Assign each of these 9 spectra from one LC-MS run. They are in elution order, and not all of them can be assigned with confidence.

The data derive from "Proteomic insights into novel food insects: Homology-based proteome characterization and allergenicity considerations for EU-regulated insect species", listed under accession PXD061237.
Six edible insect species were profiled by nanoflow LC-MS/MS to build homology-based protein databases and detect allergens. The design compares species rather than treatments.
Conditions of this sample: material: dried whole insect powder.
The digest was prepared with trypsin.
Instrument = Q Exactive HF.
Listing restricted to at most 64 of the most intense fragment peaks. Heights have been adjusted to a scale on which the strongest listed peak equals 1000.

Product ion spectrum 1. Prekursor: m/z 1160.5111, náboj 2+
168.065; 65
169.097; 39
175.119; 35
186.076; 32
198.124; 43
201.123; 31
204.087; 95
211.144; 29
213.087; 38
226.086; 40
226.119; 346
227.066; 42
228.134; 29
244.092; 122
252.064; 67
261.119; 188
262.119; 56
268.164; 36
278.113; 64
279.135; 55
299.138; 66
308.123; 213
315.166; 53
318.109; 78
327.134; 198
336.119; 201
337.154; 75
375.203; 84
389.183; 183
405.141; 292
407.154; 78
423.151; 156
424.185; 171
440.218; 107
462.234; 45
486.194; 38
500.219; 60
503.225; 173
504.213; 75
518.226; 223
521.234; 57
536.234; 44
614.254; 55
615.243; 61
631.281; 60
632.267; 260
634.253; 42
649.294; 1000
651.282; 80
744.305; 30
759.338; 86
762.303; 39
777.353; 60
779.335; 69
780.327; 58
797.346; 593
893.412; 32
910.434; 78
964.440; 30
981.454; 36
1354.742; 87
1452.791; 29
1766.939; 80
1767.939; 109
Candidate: [Carbamidomethyl]-DYSINFIADENGFQPQYNQ (0.70); alternatively another sequence or form (0.30)
Peak identities: y(5) at 649.294, b(6) at 797.346, QP internal at 226.119, b(3)-H2O at 405.141, b(5)-H2O at 632.267, b(4)-H2O at 518.226, a(2) at 308.123, b(2) at 336.119, y(2) at 261.119, PQY internal at 389.183, PQYN internal at 503.225, y(3) at 424.185, b(3) at 423.151, y(2)-NH3 at 244.092, INF internal at 375.203, b(7) at 910.434, b(2)-H2O at 318.109, y(3)-NH3 at 407.154, b(6)-H2O at 779.335, YN internal at 278.113, y(6) at 777.353, b(6)-NH3 at 780.327, NF internal at 262.119, SIN internal at 315.166, SINF internal at 462.234, b(4) at 536.234, QP-CO internal at 198.124, b(7)-NH3 at 893.412, SI internal at 201.123, b(8)-NH3 at 964.440, IN internal at 228.134

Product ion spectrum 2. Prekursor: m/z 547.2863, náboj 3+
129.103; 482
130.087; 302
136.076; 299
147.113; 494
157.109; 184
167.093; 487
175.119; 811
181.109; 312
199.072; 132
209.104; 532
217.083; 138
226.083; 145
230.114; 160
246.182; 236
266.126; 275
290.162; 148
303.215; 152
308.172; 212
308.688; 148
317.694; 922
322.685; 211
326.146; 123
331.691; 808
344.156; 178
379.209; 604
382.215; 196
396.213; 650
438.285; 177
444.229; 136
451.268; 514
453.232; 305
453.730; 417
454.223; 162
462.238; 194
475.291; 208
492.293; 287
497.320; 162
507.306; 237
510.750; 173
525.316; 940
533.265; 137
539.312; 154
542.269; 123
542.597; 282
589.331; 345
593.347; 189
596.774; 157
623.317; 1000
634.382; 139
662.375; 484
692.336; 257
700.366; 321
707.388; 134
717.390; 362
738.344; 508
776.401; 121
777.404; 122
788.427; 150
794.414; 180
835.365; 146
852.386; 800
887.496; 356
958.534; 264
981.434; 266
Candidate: [Carbamidomethyl]-LAHLTNSEQNTQVK (0.45); alternatively LAH[Carbamidomethyl]LTNSEQNTQVK (0.25); alternatively another sequence or form (0.30)
Too few site-determining ions to place the modification firmly.
Peak identities (first sequence): b(3) at 379.209, y(1) at 147.113, y(1)-H2O at 129.103, y(6) at 717.390, y(5) at 589.331, y(6)-NH3 at 700.366, b(8)-H2O++ at 453.232, y(1)-NH3 at 130.087, b(4) at 492.293, y(2) at 246.182, y(4) at 475.291, b(8)++ at 462.238, b(5) at 593.347, b(7) at 794.414, QNT internal at 344.156, b(6) at 707.388, QNT-H2O internal at 326.146, b(7)-NH3 at 777.404, b(7)-H2O at 776.401

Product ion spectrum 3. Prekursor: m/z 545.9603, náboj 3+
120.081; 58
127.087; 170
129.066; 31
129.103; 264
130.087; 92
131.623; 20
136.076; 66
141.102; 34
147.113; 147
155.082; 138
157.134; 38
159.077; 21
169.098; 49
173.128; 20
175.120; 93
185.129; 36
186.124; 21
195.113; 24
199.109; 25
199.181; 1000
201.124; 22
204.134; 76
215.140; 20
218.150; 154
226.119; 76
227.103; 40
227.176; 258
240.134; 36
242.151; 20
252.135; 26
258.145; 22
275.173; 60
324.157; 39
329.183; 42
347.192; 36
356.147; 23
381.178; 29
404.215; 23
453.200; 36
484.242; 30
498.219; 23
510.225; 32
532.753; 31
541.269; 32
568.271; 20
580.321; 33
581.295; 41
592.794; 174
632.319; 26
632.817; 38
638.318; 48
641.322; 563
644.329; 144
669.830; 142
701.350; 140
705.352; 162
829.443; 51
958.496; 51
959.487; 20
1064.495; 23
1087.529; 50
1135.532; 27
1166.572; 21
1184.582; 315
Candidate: LIAGPPEEKPAE[Carbamidomethyl]EAK (0.50); alternatively LIAGPPEEK[Carbamidomethyl]PAEEAK (0.15); alternatively LIAGPPEEKPAEE[Carbamidomethyl]AK (0.05); alternatively another sequence or form (0.30)
Too few site-determining ions to place the modification firmly.
Peak identities (first sequence): a(2) at 199.181, y(11)++ at 641.322, y(10) at 1184.582, y(1)-H2O at 129.103, b(2) at 227.176, y(10)++ at 592.794, GP-CO internal at 127.087, y(13)++ at 705.352, y(2) at 218.150, y(1) at 147.113, y(12)++ at 669.830, y(6) at 701.350, GP internal at 155.082, y(1)-NH3 at 130.087, AGP internal at 226.119, y(7) at 829.443, y(9) at 1087.529, PA internal at 169.098, y(3)-H2O at 329.183, PPEEK internal at 581.295, PE internal at 227.103, PPE internal at 324.157, IA-CO internal at 157.134, y(11)-H2O++ M+1 at 632.817, IA internal at 185.129, y(3) at 347.192, PPEE internal at 453.200, EK-H2O internal at 240.134, PA-CO internal at 141.102, AG internal at 129.066, PEEK internal at 484.242, GPPE internal at 381.178, GPP internal at 252.135, y(11)-H2O++ at 632.319, PE-CO internal at 199.109, PP internal at 195.113, PEE internal at 356.147, y(2)-NH3 at 201.124, EK internal at 258.145, y(10)-H2O at 1166.572, IAG internal at 242.151

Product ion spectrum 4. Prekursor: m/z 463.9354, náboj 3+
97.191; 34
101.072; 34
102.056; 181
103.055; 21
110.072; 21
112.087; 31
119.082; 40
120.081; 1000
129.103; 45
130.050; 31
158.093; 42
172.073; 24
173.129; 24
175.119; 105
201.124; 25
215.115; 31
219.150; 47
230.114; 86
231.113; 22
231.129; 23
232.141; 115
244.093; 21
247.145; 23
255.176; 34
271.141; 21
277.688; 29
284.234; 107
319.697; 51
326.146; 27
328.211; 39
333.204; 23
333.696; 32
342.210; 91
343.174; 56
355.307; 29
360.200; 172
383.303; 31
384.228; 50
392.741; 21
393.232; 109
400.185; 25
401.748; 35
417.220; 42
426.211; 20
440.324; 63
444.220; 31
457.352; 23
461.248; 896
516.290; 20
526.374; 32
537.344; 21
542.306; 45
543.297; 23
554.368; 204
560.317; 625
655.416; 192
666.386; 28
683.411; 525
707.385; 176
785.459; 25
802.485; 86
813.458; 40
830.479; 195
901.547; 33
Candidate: IK[Trimethyl]VGNEFVTQGR (0.90)
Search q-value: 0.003 | Order not shown by the fragments: I1-K2
Peak identities: F immonium at 120.081, y(4) at 461.248, y(5) at 560.317, b(6) at 683.411, b(5) at 554.368, b(7) at 830.479, a(6) at 655.416, E immonium at 102.056, y(6) at 707.385, y(3) at 360.200, y(2) at 232.141, b(2) at 284.234, y(1) at 175.119, b(6)++ at 342.210, a(7) at 802.485, TQ internal at 230.114, b(4) at 440.324, y(3)-NH3 at 343.174, FV-CO internal at 219.150, y(5)-H2O at 542.306, y(1)-NH3 at 158.093, b(7)-NH3 at 813.458, Q immonium at 101.072, a(5) at 526.374, b(6)-NH3++ at 333.696, R-NH3 immonium at 112.087, y(4)-NH3 at 444.220, b(3) at 383.303, y(2)-NH3 at 215.115, b(5)++ at 277.688, a(3) at 355.307, b(6)-NH3 at 666.386, VT internal at 201.124, VGNE internal at 400.185, VT-CO internal at 173.129, GN internal at 172.073, y(4)++ at 231.129, FV internal at 247.145, b(6)-H2O++ at 333.204, b(5)-NH3 at 537.344, VGN internal at 271.141, NE internal at 244.093

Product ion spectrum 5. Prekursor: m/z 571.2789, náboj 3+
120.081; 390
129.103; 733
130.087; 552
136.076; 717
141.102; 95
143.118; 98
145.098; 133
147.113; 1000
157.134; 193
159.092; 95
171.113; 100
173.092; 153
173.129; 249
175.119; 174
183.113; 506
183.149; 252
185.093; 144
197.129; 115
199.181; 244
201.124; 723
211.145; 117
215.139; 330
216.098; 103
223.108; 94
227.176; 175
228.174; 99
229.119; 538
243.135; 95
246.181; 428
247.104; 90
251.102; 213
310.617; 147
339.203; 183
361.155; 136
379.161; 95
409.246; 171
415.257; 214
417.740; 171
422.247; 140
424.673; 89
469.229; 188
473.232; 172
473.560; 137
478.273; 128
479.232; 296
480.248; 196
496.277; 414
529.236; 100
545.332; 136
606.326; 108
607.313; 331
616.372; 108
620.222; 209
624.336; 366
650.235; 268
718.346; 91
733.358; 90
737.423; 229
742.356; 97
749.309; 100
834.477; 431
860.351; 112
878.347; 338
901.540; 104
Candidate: LDPPSQSEPLQSYVK and an aluminium ion in place of three protons (+23.958 Da), position not fixed by the fragments (0.90)
Peak identities: y(1) at 147.113, y(1)-H2O at 129.103, a(2) at 201.124, Y immonium at 136.076, y(1)-NH3 at 130.087, b(2) at 229.119, y(7) at 834.477, y(2) at 246.181, y(4) at 496.277, y(5) at 624.336, b(8) at 878.347, y(5)-NH3 at 607.313, PPSQSE[Cation:Al] internal at 650.235, PL-CO internal at 183.149, y(6) at 737.423, SY internal at 251.102, PLQ internal at 339.203, y(3) at 409.246, y(7)++ at 417.740, PS internal at 185.093, PL internal at 211.145, y(5)-H2O at 606.326, SQ internal at 216.098, y(13)++ at 742.356, QSY internal at 379.161, SY-CO internal at 223.108

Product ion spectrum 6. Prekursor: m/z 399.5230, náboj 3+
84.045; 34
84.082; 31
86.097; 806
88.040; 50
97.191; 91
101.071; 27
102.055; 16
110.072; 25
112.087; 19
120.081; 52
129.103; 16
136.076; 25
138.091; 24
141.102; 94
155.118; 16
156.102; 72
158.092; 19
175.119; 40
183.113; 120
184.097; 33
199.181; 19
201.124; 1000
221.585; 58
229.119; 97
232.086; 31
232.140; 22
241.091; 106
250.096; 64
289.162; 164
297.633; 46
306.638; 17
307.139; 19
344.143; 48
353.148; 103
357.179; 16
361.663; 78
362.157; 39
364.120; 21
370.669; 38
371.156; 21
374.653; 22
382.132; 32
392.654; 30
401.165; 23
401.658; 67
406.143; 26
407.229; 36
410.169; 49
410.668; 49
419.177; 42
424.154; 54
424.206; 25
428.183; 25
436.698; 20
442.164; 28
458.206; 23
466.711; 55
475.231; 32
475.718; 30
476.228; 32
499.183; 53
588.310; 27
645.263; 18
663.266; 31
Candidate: DLLDQIGEGGR, carrying an aluminium ion in place of three protons (+23.958 Da) at an undetermined site (0.90)
Peak identities: a(2) at 201.124, L/I immonium at 86.097, y(3) at 289.162, y(5)-H2O++ at 241.091, b(2) at 229.119, y(7)-H2O++ at 361.663, y(5)++ at 250.096, y(4)++ at 221.585, y(4)-H2O at 424.154, y(5) at 499.183, a(1) at 88.040, y(6)-H2O++ at 297.633, y(8)-H2O++ at 419.177, y(1) at 175.119, y(7)-NH3++ at 362.157, y(7)++ at 370.669, Q-NH3 immonium at 84.045, y(9)-H2O++ at 475.718, y(4) at 442.164, Q immonium at 101.071, y(8)++ at 428.183, y(2) at 232.140, y(1)-NH3 at 158.092, R-NH3 immonium at 112.087, y(6)++ at 306.638, LDQ internal at 357.179

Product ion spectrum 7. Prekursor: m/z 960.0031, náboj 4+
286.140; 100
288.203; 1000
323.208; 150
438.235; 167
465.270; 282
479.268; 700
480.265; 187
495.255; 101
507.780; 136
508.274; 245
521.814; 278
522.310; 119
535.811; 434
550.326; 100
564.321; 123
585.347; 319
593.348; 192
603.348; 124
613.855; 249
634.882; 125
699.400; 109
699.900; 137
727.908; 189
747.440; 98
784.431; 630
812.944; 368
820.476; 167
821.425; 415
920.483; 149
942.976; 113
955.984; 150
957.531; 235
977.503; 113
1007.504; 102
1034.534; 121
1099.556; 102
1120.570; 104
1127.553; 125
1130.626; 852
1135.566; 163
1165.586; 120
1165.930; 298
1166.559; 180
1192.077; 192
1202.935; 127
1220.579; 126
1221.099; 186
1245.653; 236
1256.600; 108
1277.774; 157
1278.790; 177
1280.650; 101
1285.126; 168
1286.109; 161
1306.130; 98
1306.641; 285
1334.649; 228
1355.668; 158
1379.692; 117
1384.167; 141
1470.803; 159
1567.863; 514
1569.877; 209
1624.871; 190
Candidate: TLQHLINHIVVEGEE[Carbamidomethyl]DEQQPPKDPLVSMVTDLR (0.55); alternatively TLQHLINHIVVEGE[Carbamidomethyl]EDEQQPPKDPLVSMVTDLR (0.10); alternatively TLQHLINHIVVEGEED[Carbamidomethyl]EQQPPKDPLVSMVTDLR (0.05); alternatively another sequence or form (0.30)
Too few site-determining ions to place the modification firmly.
Peak identities (first sequence): y(2) at 288.203, y(10) at 1130.626, b(8)++ at 479.268, y(14)++ at 784.431, y(14) at 1567.863, b(9)++ at 535.811, y(7) at 821.425, b(10)++ at 585.347, y(30)+++ M+1 at 1165.930, y(9)-H2O++ at 508.274, y(11) at 1245.653, b(8) at 957.531, y(23)++ at 1334.649, y(20)++ at 1192.077, b(5) at 593.348, b(13)++ at 727.908, b(4) at 480.265, y(22)++ at 1285.126, PPKD internal at 438.235, b(7) at 820.476, b(19)++ at 1135.566, y(13) at 1470.803, PPK internal at 323.208, y(8) at 920.483, y(24)++ at 1384.167, b(12)++ M+1 at 699.900, y(21)++ at 1220.579, y(19)++ at 1127.553, b(11)++ at 634.882, y(5) at 603.348, y(18)++ at 1034.534, y(30)+++ at 1165.586, b(16)++ at 942.976, b(12)++ at 699.400, b(17)++ at 1007.504, VEG internal at 286.140

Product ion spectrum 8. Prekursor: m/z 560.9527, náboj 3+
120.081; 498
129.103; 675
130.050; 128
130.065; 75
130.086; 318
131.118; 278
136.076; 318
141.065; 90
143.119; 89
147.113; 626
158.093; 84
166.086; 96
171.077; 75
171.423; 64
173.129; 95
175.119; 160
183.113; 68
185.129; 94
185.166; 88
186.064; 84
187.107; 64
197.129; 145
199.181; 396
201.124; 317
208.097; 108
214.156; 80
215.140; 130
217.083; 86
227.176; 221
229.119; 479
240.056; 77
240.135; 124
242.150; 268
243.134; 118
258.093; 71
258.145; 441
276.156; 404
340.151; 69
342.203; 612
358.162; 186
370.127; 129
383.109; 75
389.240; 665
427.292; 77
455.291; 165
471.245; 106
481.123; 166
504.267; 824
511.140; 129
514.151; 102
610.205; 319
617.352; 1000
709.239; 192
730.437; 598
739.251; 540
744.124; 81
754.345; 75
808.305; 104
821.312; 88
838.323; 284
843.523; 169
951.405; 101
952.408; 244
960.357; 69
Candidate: LQSEVEVLIIDLEK, carrying an iron(III) ion in place of three protons (+52.911 Da) at an undetermined site (0.90)
Peak identities: y(5) at 617.352, y(4) at 504.267, y(1)-H2O at 129.103, y(3) at 389.240, y(1) at 147.113, EVL internal at 342.203, y(6) at 730.437, b(6) at 739.251, VE internal at 229.119, y(2)-H2O at 258.145, y(2) at 276.156, LI-CO internal at 199.181, b(5) at 610.205, y(1)-NH3 at 130.086, VE-CO internal at 201.124, b(7) at 838.323, b(2) at 242.150, LI internal at 227.176, DLE internal at 358.162, y(7) at 843.523, EVLI internal at 455.291, LE-CO internal at 215.140, b(4) at 511.140, LE internal at 243.134, IDLE internal at 471.245, b(8) at 951.405, a(2) at 214.156, DLE-H2O internal at 340.151

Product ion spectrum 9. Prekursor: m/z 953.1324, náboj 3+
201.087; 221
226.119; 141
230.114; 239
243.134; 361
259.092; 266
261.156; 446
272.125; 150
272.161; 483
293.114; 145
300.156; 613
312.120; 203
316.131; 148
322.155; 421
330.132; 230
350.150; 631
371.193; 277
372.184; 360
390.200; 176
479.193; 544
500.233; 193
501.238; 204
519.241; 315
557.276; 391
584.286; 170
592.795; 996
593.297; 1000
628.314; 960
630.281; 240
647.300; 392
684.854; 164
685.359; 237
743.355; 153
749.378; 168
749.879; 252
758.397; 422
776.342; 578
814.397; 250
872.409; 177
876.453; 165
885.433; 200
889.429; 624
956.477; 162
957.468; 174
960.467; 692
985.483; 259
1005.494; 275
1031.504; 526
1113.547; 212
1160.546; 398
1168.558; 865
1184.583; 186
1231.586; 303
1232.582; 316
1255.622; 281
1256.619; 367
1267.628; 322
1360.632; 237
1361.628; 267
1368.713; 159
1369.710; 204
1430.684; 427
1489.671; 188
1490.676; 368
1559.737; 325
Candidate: [Carbamidomethyl]-LEAEKDELQAALEEAEAALEQEENK (0.30); alternatively LE[Carbamidomethyl]AEKDELQAALEEAEAALEQEENK (0.25); alternatively another sequence or form (0.45)
Too few site-determining ions to place the modification firmly.
Peak identities (first sequence): b(10)++ M+1 at 593.297, b(10)++ at 592.795, b(11)++ at 628.314, y(8) at 960.467, y(7) at 889.429, b(2) at 300.156, y(6) at 776.342, y(9) at 1031.504, a(2) at 272.161, y(2) at 261.156, y(10) at 1160.546, y(5) at 647.300, b(9)++ at 557.276, b(11) M+1 at 1256.619, EL internal at 243.134, b(6)++ at 372.184, y(11) M+1 at 1232.582, y(4) at 519.241, y(11) at 1231.586, b(11) at 1255.622, b(3) at 371.193, y(12) M+1 at 1361.628, EE internal at 259.092, b(8) at 985.483, b(13)++ M+1 at 749.879, y(5)-NH3 at 630.281, y(12) at 1360.632, b(12)++ M+1 at 685.359, EAE internal at 330.132, EA internal at 201.087, b(9) at 1113.547, b(12) M+1 at 1369.710, y(4)-H2O at 501.238, EAE-H2O internal at 312.120, b(4) at 500.233, y(13) at 1489.671, b(10) at 1184.583, b(7) at 872.409, y(3) at 390.200, b(10)-NH3++ at 584.286, b(13)++ at 749.378, b(12)++ at 684.854, b(12) at 1368.713, b(6) at 743.355, AEA internal at 272.125